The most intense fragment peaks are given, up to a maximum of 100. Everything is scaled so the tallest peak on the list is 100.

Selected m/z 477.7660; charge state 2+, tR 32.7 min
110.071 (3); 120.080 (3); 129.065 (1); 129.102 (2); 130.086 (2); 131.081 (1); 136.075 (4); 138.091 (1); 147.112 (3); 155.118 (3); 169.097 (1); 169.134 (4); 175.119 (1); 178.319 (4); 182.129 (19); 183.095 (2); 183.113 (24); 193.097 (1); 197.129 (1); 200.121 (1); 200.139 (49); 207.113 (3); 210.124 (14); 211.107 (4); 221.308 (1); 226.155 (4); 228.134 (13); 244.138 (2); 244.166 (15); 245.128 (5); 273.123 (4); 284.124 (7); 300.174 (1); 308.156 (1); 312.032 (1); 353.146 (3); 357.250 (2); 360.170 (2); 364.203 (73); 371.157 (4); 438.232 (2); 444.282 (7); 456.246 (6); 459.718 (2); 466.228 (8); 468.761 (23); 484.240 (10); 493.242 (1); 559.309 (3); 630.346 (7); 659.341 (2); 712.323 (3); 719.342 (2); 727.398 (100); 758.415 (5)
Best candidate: QVPADSLPK [99%]
PTMs: none
Matched intensity: 74%
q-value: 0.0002
Precursor neutral mass: 953.517 Da
Order not shown by the fragments: Q1-V2
Matched peaks: 147.112 is y1 | 244.166 is y2 | 357.250 is y3 | 444.282 is y4 | 559.309 is y5 | 630.346 is y6 | 727.398 is y7 | 364.203 is y7++ | 228.134 is b2 | 129.102 is y1-H2O | 130.086 is y1-NH3 | 226.155 is y2-H2O | 210.124 is b2-H2O | 211.107 is b2-NH3 | 493.242 is b5-H2O | 200.139 is a2 | 468.761 is precursor-H2O++ | 169.097 is int(PA) | 169.134 is int(VP-CO) | 197.129 is int(VP) | 284.124 is int(PAD) | 371.157 is int(PADS) | 484.240 is int(PADSL)

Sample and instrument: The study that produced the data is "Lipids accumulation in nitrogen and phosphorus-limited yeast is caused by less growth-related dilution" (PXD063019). Species in the dataset: Yarrowia lipolytica and Rhodotorula toruloides. Recorded for this sample: strain: IFO0880; material: cells; method: label-free data-dependent acquisition, Orbitrap Fusion Lumos. Digestion of the proteins employed trypsin. Which fragmentation method? HCD.